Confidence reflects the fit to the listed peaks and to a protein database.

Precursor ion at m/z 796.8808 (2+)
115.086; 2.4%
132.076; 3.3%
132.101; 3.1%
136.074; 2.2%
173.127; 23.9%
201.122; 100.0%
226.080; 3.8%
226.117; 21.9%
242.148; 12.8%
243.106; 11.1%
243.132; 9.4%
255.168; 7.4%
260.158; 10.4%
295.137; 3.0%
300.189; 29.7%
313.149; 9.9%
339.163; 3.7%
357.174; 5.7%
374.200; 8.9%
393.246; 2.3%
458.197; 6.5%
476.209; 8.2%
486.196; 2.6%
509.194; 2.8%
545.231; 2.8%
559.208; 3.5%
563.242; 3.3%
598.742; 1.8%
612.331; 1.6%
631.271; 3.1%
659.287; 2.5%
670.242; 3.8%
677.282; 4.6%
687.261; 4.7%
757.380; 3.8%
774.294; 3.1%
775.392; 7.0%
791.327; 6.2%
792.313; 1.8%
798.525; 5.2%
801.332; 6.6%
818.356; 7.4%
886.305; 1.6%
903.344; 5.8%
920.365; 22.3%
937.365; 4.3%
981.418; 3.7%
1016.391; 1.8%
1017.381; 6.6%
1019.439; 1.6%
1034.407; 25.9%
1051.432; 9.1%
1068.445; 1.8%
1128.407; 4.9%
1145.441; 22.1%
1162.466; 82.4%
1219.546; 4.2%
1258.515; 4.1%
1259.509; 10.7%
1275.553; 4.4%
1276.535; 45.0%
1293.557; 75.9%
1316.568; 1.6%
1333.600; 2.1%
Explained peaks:
m/z 132.101: y1 +I
m/z 260.158: y2 +Q
m/z 374.200: y3 +N
m/z 818.356: y7
m/z 981.418: y8 +Y
m/z 1068.445: y9 +S
m/z 1293.557: y11 +PQ
m/z 201.122: b2 +SL
m/z 300.189: b3 +V
m/z 612.331: b6 +PQS
m/z 775.392: b7 +Y
m/z 1219.546: b11
m/z 1333.600: b12 +N
m/z 242.148: y2-H2O
m/z 243.132: y2-NH3
m/z 357.174: y3-NH3
m/z 801.332: y7-NH3
m/z 1051.432: y9-NH3
m/z 1275.553: y11-H2O
m/z 1276.535: y11-NH3
m/z 757.380: b7-H2O
m/z 1316.568: b12-NH3
m/z 173.127: a2
m/z 226.117: internal PQ
m/z 243.106: internal NQ
m/z 295.137: internal PQS-H2O
m/z 313.149: internal PQS
m/z 476.209: internal PQSY
m/z 563.242: internal PQSYS
m/z 677.282: internal PQSYSN
m/z 136.074: imm. Y
Leading candidate: SLVPQSYSNNENQI
Estimated confidence: 0.99
Mods: none; Elemental formula: C67H105N19O26; Error: -0.5 ppm; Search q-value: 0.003; Source protein: Neuropeptide-Like Protein (nlp-10, Q20114); Location: 104-117; Species: Caenorhabditis elegans; Measured neutral mass: 1591.747 Da

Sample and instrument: Sample source (organism): Caenorhabditis elegans. Experimental condition: material: whole worms (adult hermaphrodites); time: day 2 of adulthood; medium: liquid culture with E. coli OP50; extract: methanol/water/acetic acid peptide extract, delipidated, size-excluded, C18 desalted. The analysis was done without digesting the sample with a protease. Measurements were performed with Q Exactive as the instrument.